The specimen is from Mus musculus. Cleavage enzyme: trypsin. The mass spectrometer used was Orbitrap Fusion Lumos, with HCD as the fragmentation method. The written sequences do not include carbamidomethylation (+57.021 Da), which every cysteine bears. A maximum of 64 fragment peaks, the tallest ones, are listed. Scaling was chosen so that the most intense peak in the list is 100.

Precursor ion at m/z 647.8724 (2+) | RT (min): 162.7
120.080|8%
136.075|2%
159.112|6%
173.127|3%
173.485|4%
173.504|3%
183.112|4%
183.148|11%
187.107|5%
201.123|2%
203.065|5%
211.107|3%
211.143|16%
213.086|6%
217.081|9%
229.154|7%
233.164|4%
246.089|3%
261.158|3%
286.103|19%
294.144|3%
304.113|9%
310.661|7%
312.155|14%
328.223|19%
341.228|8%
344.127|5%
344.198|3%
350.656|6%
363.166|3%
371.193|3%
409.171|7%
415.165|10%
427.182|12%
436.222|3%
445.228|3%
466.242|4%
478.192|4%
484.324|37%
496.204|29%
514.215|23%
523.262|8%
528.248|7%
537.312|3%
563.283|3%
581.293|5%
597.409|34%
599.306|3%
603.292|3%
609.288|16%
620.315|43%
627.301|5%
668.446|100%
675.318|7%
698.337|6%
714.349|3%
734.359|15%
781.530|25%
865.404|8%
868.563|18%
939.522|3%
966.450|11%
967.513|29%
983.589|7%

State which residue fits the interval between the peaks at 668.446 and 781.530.
The difference is 113.084, which corresponds to leucine or isoleucine (L/I), residue mass 113.084.

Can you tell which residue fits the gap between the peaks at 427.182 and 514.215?
Between the peaks lies a gap of 87.033, matching serine (S), for which the residue mass is 87.032.

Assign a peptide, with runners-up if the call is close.
[Gln->pyro-Glu]-QVTDSIALRPLV
Confidence: secure

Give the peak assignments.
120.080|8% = ?
136.075|2% = ?
159.112|6% = ?
173.127|3% = int(VT-CO)
173.485|4% = ?
173.504|3% = ?
183.112|4% = a(2)
183.148|11% = int(PL-CO)
187.107|5% = ?
201.123|2% = int(VT)
203.065|5% = int(DS)
211.107|3% = b(2)
211.143|16% = int(PL)
213.086|6% = ?
217.081|9% = int(TD)
229.154|7% = ?
233.164|4% = ?
246.089|3% = ?
261.158|3% = ?
286.103|19% = int(TDS-H2O)
294.144|3% = b(3)-H2O
304.113|9% = int(TDS)
310.661|7% = ?
312.155|14% = b(3)
328.223|19% = y(3)
341.228|8% = int(ALR)
344.127|5% = ?
344.198|3% = ?
350.656|6% = ?
363.166|3% = ?
371.193|3% = ?
409.171|7% = b(4)-H2O
415.165|10% = ?
427.182|12% = b(4)
436.222|3% = ?
445.228|3% = ?
466.242|4% = ?
478.192|4% = ?
484.324|37% = y(4)
496.204|29% = b(5)-H2O
514.215|23% = b(5)
523.262|8% = ?
528.248|7% = ?
537.312|3% = ?
563.283|3% = ?
581.293|5% = ?
597.409|34% = y(5)
599.306|3% = a(6)
603.292|3% = ?
609.288|16% = b(6)-H2O
620.315|43% = ?
627.301|5% = b(6)
668.446|100% = y(6)
675.318|7% = ?
698.337|6% = b(7)
714.349|3% = ?
734.359|15% = ?
781.530|25% = y(7)
865.404|8% = ?
868.563|18% = y(8)
939.522|3% = a(9)
966.450|11% = ?
967.513|29% = b(9)
983.589|7% = y(9)
Probably mixed in: VSPDMAIFITMNPGYAGR, charge 3, m/z 647.32; its peaks: b(2) 187.107, y(4) 466.242, y(5) 523.262, y(6) 620.315, b(7) 714.349, y(7) 734.359, y(8) 865.404, y(9) 966.450